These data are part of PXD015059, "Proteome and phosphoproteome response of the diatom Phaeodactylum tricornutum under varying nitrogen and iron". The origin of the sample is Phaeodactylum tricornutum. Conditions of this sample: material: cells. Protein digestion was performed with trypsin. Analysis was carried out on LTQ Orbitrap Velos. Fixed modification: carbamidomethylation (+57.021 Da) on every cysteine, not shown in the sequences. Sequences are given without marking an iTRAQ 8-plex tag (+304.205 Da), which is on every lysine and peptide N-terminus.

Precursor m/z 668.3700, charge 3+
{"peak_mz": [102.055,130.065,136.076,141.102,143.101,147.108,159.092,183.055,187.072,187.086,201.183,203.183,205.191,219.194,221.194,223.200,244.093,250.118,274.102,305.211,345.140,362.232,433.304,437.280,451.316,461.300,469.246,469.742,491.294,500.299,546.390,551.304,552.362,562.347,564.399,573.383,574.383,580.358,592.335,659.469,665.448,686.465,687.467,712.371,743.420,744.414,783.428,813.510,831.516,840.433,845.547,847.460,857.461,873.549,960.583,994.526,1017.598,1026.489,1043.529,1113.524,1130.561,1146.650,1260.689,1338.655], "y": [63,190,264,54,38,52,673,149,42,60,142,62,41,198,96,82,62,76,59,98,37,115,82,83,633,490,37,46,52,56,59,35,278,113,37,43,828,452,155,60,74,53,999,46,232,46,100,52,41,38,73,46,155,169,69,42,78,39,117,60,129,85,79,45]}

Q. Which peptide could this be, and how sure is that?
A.
1. GVILWSGENYEK (confidence 99%)

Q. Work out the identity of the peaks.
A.
| m/z | ion |
|---|---|
| 102.055 | imm. E |
| 136.076 | imm. Y |
| 159.092 | imm. W |
| 187.072 | int(GE) |
| 244.093 | int(EN) |
| 274.102 | int(SGE) |
| 305.211 | whole tag |
| 362.232 | b1 |
| 433.304 | a2 |
| 451.316 | y1 |
| 461.300 | b2 |
| 546.390 | a3 |
| 562.347 | y2-H2O |
| 574.383 | b3 |
| 580.358 | y2 |
| 659.469 | a4 |
| 687.467 | b4 |
| 743.420 | y3 |
| 840.433 | y4-NH3 |
| 845.547 | a5 |
| 857.461 | y4 |
| 873.549 | b5 |
| 960.583 | b6 |
| 1017.598 | b7 |
| 1043.529 | y6 |
| 1113.524 | y7-NH3 |
| 1130.561 | y7 |
| 1146.650 | b8 |
| 1260.689 | b9 |

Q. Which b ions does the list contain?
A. b1, b2, b3, b4, b5, b6, b7, b8 and b9.

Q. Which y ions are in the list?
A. y1, y2, y3, y4, y6 and y7.

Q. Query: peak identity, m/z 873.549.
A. m/z 873.549 is b5: the first 5 residues (GVILW), charge 1+.